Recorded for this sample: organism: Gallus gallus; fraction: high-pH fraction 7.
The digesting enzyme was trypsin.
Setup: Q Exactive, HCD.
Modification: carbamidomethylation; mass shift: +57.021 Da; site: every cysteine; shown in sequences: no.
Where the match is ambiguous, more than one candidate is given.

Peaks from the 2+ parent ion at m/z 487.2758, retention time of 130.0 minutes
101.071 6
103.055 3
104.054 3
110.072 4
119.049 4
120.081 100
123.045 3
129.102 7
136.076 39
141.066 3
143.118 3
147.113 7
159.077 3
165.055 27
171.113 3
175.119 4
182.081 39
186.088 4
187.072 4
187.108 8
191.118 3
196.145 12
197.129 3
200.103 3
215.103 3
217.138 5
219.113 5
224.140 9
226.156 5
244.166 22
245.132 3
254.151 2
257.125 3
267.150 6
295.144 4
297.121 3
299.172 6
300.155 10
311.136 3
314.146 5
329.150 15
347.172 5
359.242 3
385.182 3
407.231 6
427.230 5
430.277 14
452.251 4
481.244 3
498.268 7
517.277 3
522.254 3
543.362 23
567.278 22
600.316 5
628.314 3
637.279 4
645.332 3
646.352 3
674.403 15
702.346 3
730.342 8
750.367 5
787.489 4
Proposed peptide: ADLMLAALR (very likely)
Modified residues: none
Precursor error: -5.7 ppm
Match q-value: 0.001
Species: Gallus gallus
Observed mass: 972.537 Da
Order taken from the database: A1-D2, A7-L8
Fragment ions:
543.362: y5
674.403: y6
430.277: y4
300.155: b3
787.489: y7
175.119: y1
187.072: b2
104.054: imm(M)
359.242: y3
159.077: a2